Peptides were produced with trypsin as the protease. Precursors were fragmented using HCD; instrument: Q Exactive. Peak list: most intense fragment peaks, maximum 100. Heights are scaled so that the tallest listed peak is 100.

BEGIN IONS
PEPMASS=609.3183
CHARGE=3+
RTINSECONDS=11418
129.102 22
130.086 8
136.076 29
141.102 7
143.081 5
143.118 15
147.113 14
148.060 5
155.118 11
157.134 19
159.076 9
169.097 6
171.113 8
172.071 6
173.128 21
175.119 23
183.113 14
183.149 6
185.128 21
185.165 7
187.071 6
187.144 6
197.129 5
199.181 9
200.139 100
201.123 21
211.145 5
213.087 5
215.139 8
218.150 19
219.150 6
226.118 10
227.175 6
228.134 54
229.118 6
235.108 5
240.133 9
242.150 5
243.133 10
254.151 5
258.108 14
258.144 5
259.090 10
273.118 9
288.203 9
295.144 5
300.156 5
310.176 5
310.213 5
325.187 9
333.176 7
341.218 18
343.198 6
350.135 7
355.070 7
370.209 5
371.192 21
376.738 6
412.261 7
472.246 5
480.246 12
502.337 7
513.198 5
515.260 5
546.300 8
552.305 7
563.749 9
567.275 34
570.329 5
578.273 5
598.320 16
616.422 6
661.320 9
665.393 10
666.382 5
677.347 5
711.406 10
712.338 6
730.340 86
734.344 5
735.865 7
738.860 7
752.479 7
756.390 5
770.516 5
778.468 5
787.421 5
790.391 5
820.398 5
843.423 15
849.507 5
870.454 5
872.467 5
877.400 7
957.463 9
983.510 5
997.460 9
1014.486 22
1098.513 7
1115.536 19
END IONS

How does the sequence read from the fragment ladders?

Precursor at m/z 609.3183 and 3+, hence neutral mass 1824.933 Da.

The y ions, taken from the C-terminus, build up from water plus a proton (19.018):
y1 147.113: +128.095 = K
y2 218.150: +71.037 = A
y3 333.176: +115.026 = D
y4 480.246: +147.070 = F
y5 567.275: +87.029 = S
y6 730.340: +163.065 = Y
y7 843.423: +113.083 = L/I
y8 957.463: +114.040 = N
y9 1014.486: +57.023 = G
y10 1115.536: +101.050 = T
Last y ion to whole peptide (MH+): 710.40 = a gap, not read here

b series read N-terminus first; origin at a proton (1.007):
b2 228.134: +227.127 = maybe A + R, or L/I + N, or Q + V; order not shown
b3 341.218: +113.084 = L/I
b4 412.261: +71.043 = A
b6 598.320: +186.059 = maybe A + D, or E + G; order not shown
b7 711.406: +113.086 = L/I
b? 983.510: +272.104 = a gap, not read here

Partial sequence: {227.127}LA{186.059}LTGNLYSFDAK. Read L as L or I.

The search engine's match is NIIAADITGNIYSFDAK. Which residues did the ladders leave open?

227.127 = NI (calculated 227.127)
186.059 = AD (calculated 186.064)
Its calculated mass is 1824.926 Da, and the precursor gives 1824.933.

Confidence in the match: confident
Labelled peaks:
- 129.10: y1-H2O
- 130.09: y1-NH3
- 136.08: imm Y
- 143.08: internal-AA
- 147.11: y1
- 157.13: internal-IA-CO
- 159.08: internal-TG
- 172.07: internal-GN
- 185.13: internal-IA
- 187.07: internal-AD
- 187.14: internal-IT-CO
- 197.13: internal-IT-H2O
- 199.18: internal-II-CO
- 200.14: a2
- 201.12: y2-NH3
- 215.14: internal-IT
- 218.15: y2
- 227.18: internal-II
- 228.13: b2
- 229.12: internal-DI
- 235.11: internal-SF
- 258.11: internal-AAD
- 273.12: internal-TGN
- 300.16: internal-ADI
- 333.18: y3
- 341.22: b3
- 350.14: internal-SFD
- 371.19: internal-IAAD
- 412.26: b4
- 480.25: y4
- 513.20: internal-YSFD
- 567.28: y5
- 570.33: a6
- 598.32: b6
- 711.41: b7
- 712.34: y6-H2O
- 730.34: y6
- 843.42: y7
- 957.46: y8
- 983.51: b10
- 997.46: y9-NH3
- 1014.49: y9
- 1098.51: y10-NH3
- 1115.54: y10